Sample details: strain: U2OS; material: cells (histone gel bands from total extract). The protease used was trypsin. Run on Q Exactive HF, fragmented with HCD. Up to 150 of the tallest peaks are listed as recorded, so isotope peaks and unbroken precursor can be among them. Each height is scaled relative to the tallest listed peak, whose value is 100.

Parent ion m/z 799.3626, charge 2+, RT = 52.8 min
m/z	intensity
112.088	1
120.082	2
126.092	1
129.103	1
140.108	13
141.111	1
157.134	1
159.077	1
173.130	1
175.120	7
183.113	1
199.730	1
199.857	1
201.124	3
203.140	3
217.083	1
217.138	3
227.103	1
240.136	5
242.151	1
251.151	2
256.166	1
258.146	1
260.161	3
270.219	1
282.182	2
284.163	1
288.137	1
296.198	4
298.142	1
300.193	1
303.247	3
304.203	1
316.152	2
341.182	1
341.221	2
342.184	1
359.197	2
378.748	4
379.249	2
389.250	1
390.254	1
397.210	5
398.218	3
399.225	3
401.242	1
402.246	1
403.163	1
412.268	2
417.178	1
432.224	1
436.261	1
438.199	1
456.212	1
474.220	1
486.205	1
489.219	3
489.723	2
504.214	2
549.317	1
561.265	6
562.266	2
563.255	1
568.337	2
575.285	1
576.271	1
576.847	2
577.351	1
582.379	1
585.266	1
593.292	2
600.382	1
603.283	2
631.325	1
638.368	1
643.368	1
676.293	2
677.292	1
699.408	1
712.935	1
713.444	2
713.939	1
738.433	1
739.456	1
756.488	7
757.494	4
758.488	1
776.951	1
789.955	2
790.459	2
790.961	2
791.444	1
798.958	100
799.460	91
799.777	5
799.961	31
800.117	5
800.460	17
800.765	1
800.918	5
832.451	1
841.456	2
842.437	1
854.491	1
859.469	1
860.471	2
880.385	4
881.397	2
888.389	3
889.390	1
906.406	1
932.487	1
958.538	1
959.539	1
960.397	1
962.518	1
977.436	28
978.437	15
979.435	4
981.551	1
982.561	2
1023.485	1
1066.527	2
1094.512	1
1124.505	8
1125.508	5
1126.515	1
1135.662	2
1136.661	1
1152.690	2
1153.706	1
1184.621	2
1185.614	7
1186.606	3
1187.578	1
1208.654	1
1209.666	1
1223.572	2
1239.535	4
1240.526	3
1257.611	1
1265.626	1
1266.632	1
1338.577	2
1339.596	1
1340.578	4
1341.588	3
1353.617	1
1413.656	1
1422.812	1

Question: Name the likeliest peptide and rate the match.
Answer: GTVTDFPGFDERADA, 0.99

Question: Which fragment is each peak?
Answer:
* 977.436 = y(9)
* 978.437 = y(9) isotope
* 1124.505 = y(10)
* 561.265 = y(5)
* 1125.508 = y(10) isotope
* 240.136 = b(3)-H2O
* 1239.535 = y(11)
* 1340.578 = y(12)
* 979.435 = y(9) 2nd isotope
* 880.385 = y(8)
* 1341.588 = y(12) isotope
* 489.219 = y(9)^2+
* 120.082 = Imm-F
* 603.283 = b(6)-H2O
* 676.293 = y(6)
* 316.152 = int. VTD
* 489.723 = y(9)^2+ isotope
* 562.266 = y(5) isotope
* 359.197 = b(4)
* 456.212 = b(5)-H2O
* 341.182 = b(4)-H2O
* 159.077 = b(2)
* 298.142 = int. VTD-H2O
* 432.224 = y(4)
* 112.088 = Imm-R-NH3
* 258.146 = b(3)
* 1126.515 = y(10) 2nd isotope
* 474.220 = b(5)
* 417.178 = int. DFPG
* 677.292 = y(6) isotope

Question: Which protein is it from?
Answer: Annexin A5 (ANXA5, P08758), residues 7 to 21.